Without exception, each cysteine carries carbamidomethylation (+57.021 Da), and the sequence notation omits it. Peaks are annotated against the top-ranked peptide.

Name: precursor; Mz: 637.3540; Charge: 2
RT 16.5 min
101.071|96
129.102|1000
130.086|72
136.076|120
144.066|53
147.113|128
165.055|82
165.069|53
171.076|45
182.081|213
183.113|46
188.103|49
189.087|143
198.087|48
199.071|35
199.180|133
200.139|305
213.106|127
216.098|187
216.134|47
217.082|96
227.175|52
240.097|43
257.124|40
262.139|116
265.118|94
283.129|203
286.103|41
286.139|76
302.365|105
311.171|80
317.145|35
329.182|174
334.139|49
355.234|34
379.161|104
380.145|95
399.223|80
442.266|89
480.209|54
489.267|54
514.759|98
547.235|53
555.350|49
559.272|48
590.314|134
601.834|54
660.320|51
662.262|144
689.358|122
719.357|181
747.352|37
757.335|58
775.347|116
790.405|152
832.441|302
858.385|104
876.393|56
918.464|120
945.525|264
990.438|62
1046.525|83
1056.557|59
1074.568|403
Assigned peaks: 129.102 y1-H2O; 1074.568 y9; 200.139 b2; 832.441 y7; 945.525 y8; 719.357 y6; 329.182 b3; 590.314 y5; 147.113 y1; 262.139 y2; 442.266 b4; 311.171 b3-H2O; 130.086 y1-NH3; 1056.557 y9-H2O; 601.834 y10^2; 489.267 y4; 555.350 b5; 183.113 b2-NH3
Candidates:
* AKEILETNIDK - 99%
Share of listed intensity explained: 47%; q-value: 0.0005; Protein: ATP-dependent zinc metalloprotease FtsH (ftsH, A0AAN5T7W4); Protein positions: 563-573; Taxon: Legionella pneumophila

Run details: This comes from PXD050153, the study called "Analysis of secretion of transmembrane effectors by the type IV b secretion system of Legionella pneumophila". Organism of origin: Legionella pneumophila. Protease for the digest: trypsin. Mass spectrometer: Q Exactive. Fragmentation method: HCD.